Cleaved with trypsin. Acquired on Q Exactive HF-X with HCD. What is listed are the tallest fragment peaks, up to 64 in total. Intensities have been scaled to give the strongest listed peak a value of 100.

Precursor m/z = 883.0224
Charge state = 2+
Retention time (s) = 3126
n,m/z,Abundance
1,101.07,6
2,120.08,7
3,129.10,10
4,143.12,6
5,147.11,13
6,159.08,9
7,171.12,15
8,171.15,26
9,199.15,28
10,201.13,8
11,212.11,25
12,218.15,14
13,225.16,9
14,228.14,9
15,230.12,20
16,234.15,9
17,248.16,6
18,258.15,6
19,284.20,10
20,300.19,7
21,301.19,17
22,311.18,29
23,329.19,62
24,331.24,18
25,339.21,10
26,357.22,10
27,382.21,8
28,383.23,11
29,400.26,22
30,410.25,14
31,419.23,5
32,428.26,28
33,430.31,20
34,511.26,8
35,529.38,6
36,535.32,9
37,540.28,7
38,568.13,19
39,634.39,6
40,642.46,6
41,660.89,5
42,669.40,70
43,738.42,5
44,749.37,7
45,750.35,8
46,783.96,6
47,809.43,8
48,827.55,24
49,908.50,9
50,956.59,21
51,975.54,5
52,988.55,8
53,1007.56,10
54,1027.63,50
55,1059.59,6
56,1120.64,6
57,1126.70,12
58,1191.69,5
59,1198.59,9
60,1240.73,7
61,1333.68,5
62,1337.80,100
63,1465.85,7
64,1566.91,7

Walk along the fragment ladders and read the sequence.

For precursor m/z 883.0224 and charge 2+: neutral mass 1764.030 Da.

y ladder as read from the C-terminus, with water plus a proton (19.018) as the base:
y1 147.11: +128.09 = K
y2 218.15: +71.04 = A
y3 331.24: +113.09 = L/I
y4 430.31: +99.07 = V
y5 529.38: +99.07 = V
y6 642.46: +113.08 = L/I
y8 827.55: +185.09 = possibly A + N, or G + Q (order not shown)
y9 956.59: +129.04 = E
y10 1027.63: +71.04 = A
y11 1126.70: +99.07 = V
y12 1240.73: +114.03 = N
y13 1337.80: +97.07 = P
y? 1465.85: +128.05 = possibly Q, or A + G (order not shown)
y? 1566.91: +101.06 = T
Remainder from the last y ion to MH+: 198.13 = a gap consistent with V + V

b ladder, starting at 1.007 for a proton, read from the N-terminus:
b2 199.15: +198.14 = a gap consistent with V + V
b3 300.19: +101.04 = T
b4 357.22: +57.03 = G
b5 428.26: +71.04 = A
b? 738.42: +310.16 = a gap, not read here

These singly charged ions give only part of the sequence: <gap 198.14>TGAPNVAE<gap 185.09>LVVLAK. L stands for leucine or isoleucine, which have the same mass.

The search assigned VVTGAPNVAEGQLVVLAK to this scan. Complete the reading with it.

The gap of 198.14 is VV, calculated 198.137.
The gap of 185.09 is GQ, calculated 185.080.
Whole peptide: calculated 1764.015 Da, measured 1764.030.

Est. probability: 99%
Ions assigned: immonium Q at 101.07 | y1-H2O at 129.10 | int. VA-CO at 143.12 | y1 at 147.11 | int. TG at 159.08 | int. VA at 171.12 | a2 at 171.15 | b2 at 199.15 | y2-NH3 at 201.13 | int. PN at 212.11 | y2 at 218.15 | int. TGA at 230.12 | int. VTG at 258.15 | int. VLA at 284.20 | b3 at 300.19 | int. PNV at 311.18 | int. VTGA at 329.19 | y3 at 331.24 | b4-H2O at 339.21 | b4 at 357.22 | a5 at 400.26 | b5-H2O at 410.25 | b5 at 428.26 | y4 at 430.31 | int. PNVAE at 511.26 | y5 at 529.38 | y6 at 642.46 | y13-NH3(2+) at 660.89 | y13(2+) at 669.40 | b8 at 738.42 | y16(2+) at 783.96 | y8 at 827.55 | y9 at 956.59 | y10 at 1027.63 | y11 at 1126.70 | y12 at 1240.73 | y13 at 1337.80 | y15 at 1465.85 | y16 at 1566.91